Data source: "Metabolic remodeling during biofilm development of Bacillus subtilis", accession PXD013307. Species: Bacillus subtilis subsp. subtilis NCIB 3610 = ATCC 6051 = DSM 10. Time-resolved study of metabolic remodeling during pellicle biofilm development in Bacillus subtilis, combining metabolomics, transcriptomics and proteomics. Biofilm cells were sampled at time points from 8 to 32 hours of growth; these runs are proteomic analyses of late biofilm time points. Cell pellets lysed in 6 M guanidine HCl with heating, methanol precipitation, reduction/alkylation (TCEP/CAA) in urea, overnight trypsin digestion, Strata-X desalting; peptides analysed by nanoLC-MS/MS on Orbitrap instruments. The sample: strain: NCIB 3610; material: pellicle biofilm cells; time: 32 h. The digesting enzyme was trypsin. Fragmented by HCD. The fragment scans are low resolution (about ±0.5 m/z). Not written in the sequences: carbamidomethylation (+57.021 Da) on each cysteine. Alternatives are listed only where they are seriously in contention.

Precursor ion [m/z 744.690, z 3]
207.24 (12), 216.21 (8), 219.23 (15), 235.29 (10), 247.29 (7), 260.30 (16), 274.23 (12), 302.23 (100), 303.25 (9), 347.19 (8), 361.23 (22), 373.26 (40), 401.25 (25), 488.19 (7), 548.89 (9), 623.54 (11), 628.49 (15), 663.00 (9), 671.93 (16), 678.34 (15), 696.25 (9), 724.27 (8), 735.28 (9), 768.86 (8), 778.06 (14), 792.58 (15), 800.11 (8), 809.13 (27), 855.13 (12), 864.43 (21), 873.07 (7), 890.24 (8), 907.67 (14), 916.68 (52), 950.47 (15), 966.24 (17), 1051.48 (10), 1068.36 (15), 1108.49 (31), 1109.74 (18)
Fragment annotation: [(260.30, "y2"), (361.23, "y3"), (678.34, "y6"), (735.28, "y7"), (792.58, "y8"), (950.47, "y10"), (1051.48, "y11"), (1108.49, "y12"), (623.54, "y13++"), (671.93, "y14++"), (809.13, "y17++"), (873.07, "y18++"), (916.68, "y19++"), (966.24, "y20++"), (1068.36, "y22++"), (302.23, "b3"), (401.25, "b4"), (488.19, "b5"), (890.24, "b9"), (778.06, "b17++"), (855.13, "b19++"), (663.00, "y14-H2O++"), (800.11, "y17-H2O++"), (907.67, "y19-H2O++"), (768.86, "b17-H2O++"), (274.23, "a3"), (373.26, "a4")]
Possible peptides:
  PGFVSQGGCPHGTGTGGPGYTIK | 0.99
Modified residues: only the fixed ones
Calculated mass: 2231.0430 Da
Matched intensity: 78%
Protein match: Peptidyl-prolyl cis-trans isomerase B (ppiB, P35137)
Location: 49-71
Precursor neutral mass: 2231.048 Da
Termini: one end was not made by the enzyme